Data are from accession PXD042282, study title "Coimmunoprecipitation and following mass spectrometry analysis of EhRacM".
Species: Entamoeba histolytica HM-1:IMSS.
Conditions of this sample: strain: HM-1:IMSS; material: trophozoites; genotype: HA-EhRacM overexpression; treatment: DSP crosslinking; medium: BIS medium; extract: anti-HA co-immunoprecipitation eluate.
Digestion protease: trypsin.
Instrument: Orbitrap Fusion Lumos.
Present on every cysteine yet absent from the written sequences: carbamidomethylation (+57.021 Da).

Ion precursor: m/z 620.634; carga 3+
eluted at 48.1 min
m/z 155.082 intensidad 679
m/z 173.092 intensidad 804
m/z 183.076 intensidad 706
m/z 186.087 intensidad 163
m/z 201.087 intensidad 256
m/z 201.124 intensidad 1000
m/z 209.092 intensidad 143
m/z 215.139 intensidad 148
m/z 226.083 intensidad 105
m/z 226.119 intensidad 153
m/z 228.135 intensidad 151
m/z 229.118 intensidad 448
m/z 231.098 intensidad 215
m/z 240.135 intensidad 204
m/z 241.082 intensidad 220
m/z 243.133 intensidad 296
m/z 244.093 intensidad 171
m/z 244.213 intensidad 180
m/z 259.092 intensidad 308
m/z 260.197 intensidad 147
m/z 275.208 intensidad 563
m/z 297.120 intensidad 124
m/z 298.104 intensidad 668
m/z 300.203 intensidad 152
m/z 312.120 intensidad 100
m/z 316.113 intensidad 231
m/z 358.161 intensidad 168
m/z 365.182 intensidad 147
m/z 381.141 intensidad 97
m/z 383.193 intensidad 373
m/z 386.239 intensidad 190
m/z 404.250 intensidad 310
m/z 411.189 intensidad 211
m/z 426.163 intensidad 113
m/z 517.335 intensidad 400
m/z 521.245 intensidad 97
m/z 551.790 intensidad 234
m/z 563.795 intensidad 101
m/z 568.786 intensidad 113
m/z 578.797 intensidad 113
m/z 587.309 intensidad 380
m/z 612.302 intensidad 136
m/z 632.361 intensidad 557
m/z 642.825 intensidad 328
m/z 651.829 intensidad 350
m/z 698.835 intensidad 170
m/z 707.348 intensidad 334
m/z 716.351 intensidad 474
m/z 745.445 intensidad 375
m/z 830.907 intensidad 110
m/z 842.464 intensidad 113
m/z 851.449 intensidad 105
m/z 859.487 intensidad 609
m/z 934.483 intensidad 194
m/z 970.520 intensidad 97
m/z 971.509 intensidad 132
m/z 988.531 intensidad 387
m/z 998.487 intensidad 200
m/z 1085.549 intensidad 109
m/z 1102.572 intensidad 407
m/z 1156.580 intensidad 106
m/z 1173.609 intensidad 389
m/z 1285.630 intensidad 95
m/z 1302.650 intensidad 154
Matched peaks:
y2 275.208
y3 404.250
y4 517.335
y5 632.361
y6 745.445
y7 859.487
y8 988.531
y9 1102.572
y9++ 551.790
y10 1173.609
y10++ 587.309
y11 1302.650
y11++ 651.829
y12++ 716.351
b2 201.087
b3 316.113
y3-H2O 386.239
y7-NH3 842.464
y8-H2O 970.520
y8-NH3 971.509
y9-NH3 1085.549
y10-NH3 1156.580
y10-NH3++ 578.797
y11-NH3 1285.630
y11-H2O++ 642.825
y12-H2O++ 707.348
b2-H2O 183.076
b3-H2O 298.104
b4-H2O 411.189
a2 173.092
AN internal 186.087
DL-CO internal 201.124
LE-CO internal 215.139
NE-H2O internal 226.083
NL internal 228.135
DL internal 229.118
EE-CO internal 231.098
EE-H2O internal 241.082
LE internal 243.133
NE internal 244.093
EE internal 259.092
DLE internal 358.161
Matches:
1. EADLEEANENLDIEKK: secure, 99%
Modifications: none | Formula: C77H126N20O33 | Monoisotopic mass: 1858.8796 Da | Cleavages seen: 13 of 15 | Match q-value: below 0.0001 | Source protein: Myosin heavy chain (EHI_110180, C4LU72) | Protein's organism: Entamoeba histolytica | Precursor neutral mass: 1858.880 Da | Order not shown by the fragments: E1-A2